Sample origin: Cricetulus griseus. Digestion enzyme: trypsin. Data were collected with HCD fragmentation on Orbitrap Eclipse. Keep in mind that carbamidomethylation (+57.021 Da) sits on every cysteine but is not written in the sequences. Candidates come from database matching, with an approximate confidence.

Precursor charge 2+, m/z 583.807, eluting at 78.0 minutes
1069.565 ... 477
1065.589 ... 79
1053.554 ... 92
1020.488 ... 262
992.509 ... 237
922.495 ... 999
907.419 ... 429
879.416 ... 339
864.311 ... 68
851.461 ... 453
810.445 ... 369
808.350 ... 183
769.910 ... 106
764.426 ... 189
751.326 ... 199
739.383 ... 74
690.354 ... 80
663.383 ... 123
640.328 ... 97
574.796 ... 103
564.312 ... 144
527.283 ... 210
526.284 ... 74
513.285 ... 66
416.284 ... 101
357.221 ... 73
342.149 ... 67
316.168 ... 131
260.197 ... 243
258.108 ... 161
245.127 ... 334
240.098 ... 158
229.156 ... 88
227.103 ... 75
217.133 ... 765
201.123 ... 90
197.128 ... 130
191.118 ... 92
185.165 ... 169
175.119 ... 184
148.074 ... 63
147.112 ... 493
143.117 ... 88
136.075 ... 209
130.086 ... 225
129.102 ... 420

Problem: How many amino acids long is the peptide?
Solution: 10 residues.

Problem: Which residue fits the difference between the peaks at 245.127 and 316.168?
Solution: The gap is 71.041, which matches alanine (A), residue mass 71.037.

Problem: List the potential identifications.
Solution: PFASTVFIER - 90%

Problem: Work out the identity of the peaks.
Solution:
* 175.119 = y1
* 564.312 = y4
* 663.383 = y5
* 764.426 = y6
* 851.461 = y7
* 922.495 = y8
* 1069.565 = y9
* 245.127 = b2
* 316.168 = b3
* 992.509 = b9
* 526.284 = y9-H2O²⁺
* 217.133 = a2
* 201.123 = internal TV

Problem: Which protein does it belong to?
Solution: Glutamine--tRNA ligase (H671_4g13282, A0A061I7C5), residues 640 to 649; the same sequence is also encoded elsewhere (other genes: 1).

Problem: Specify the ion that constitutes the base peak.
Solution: The peak at m/z 922.495 belongs to y8, i.e. the last 8 residues (ASTVFIER), charge 1+.

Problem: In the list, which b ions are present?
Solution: b2, b3 and b9.